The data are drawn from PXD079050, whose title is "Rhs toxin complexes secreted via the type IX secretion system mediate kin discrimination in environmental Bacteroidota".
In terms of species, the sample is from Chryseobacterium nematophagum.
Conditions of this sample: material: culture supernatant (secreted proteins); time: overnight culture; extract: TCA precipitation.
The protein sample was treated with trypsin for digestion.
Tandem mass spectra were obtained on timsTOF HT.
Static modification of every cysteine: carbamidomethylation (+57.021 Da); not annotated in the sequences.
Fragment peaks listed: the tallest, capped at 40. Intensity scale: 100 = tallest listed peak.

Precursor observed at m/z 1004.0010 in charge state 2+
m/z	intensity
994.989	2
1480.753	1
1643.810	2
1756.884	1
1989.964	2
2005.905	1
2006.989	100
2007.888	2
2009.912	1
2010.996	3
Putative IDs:
#1 SYLYSGNYKETLNAIDR (confidence 0.60)
Observed mass: 2005.987 Da
Fragment annotation: y13 at 1480.753; y14 at 1643.810; y15 at 1756.884; parent-H2O(2+) at 994.989; parent at 2006.989